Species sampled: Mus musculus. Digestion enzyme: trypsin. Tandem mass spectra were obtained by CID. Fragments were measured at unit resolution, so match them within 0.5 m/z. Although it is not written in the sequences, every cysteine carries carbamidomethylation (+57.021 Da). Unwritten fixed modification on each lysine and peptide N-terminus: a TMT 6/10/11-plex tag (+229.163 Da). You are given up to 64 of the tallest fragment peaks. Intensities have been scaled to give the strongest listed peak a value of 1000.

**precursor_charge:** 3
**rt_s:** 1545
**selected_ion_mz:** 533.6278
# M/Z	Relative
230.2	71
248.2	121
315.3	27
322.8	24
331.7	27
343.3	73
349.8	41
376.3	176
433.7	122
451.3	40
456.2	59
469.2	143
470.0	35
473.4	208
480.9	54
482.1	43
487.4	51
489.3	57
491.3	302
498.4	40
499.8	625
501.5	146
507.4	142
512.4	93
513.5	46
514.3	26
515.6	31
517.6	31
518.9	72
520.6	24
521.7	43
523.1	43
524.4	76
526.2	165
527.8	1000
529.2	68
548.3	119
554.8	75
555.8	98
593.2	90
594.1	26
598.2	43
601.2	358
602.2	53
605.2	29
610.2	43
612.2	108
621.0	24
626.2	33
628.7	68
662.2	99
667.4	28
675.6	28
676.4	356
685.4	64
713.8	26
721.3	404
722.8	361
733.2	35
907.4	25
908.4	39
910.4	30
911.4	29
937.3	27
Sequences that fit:
  HSFPPAANGDK | 99%
PTMs: only the fixed ones
Formula: C66[13C]8H113N17[15N]2O20
Error: -0.2 ppm
Explained intensity: 48%
Protein: Diphosphomevalonate decarboxylase (Mvd, Q99JF5)
Measured neutral mass: 1597.862 Da
Order not fixed by the main ion series: H1-F3, P5-A6
Interpreted peaks: 527.8 prec-H2O+++; 499.8 y8++; 601.2 b3; 491.3 y2; 376.3 y1; 526.2 b8++; 469.2 b7++; 433.7 b6++; 548.3 y3; 612.2 b10++; 662.2 y4; 554.8 b9++; 602.2 b3 iso1; 451.3 y7++